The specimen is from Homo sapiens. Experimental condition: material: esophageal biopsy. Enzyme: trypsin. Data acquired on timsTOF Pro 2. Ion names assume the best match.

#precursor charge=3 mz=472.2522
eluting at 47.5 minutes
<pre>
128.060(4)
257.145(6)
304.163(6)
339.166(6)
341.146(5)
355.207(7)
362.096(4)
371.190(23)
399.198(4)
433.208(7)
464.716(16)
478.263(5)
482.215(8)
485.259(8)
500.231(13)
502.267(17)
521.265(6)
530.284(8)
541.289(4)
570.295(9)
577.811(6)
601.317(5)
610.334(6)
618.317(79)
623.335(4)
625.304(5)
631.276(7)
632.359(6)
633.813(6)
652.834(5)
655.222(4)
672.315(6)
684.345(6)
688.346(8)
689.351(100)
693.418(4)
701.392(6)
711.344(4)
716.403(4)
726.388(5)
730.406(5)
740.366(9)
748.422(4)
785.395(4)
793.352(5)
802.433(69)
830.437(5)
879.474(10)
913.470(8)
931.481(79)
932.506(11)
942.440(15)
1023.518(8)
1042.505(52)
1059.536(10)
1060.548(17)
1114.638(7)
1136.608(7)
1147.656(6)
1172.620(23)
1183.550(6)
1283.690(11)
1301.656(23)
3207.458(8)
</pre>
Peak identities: 304.163 = y2 +ER | 433.208 = y3 +E | 618.317 = y5 +GK | 689.351 = y6 +A | 802.433 = y7 +I | 931.481 = y8 +E | 1059.536 = y9 +Q | 530.284 = y9²⁺ | 1172.620 = y10 +L | 1301.656 = y11 +E | 726.388 = b6 | 672.315 = y6-NH3 | 785.395 = y7-NH3 | 913.470 = y8-H2O | 1042.505 = y9-NH3 | 521.265 = y9-H2O²⁺ | 577.811 = y10-H2O²⁺ | 371.190 = int. ELQ | 500.231 = int. ELQE
Interpretation: IELQEIAGKEER, confident, 99%
Intensity explained: 62% | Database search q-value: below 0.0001 | Protein's organism: Homo sapiens | Order not shown by the fragments: G8-K9, E11-R12